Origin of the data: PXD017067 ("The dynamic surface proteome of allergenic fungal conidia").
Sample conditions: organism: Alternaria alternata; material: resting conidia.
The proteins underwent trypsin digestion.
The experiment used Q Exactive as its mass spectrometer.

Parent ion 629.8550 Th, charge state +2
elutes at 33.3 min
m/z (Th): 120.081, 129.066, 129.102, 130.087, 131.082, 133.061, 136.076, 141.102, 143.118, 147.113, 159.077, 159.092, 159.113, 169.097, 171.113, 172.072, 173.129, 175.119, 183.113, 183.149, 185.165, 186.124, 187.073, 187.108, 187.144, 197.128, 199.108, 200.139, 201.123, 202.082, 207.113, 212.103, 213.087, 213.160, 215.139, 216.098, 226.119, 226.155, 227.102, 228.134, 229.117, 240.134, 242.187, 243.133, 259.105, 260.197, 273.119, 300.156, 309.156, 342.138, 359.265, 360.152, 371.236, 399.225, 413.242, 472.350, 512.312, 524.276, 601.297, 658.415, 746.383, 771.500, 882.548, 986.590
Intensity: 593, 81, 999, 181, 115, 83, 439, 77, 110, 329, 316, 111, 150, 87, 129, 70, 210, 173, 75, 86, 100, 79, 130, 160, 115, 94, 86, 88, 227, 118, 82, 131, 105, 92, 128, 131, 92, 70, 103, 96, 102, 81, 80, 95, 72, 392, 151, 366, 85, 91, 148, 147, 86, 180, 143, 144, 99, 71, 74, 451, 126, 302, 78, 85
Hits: {"TGNSQLGELVLK": "firm"}
Formula: C54H95N15O19
Mass error: +2.0 ppm
Share of listed intensity explained: 46%
Bonds covered: 9 of 11
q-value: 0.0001
Termini: one end was not made by the enzyme
Peak labels: y1-H2O (129.102) | y1-NH3 (130.087) | a2 (131.082) | y1 (147.113) | b2 (159.077) | y2-H2O (242.187) | internal-GNS (259.105) | y2 (260.197) | b3 (273.119) | internal-LGE (300.156) | b4-H2O (342.138) | y3 (359.265) | b4 (360.152) | internal-GELV (399.225) | internal-LGEL (413.242) | y4 (472.350) | b6 (601.297) | y6 (658.415) | y7 (771.500) | y9 (986.590)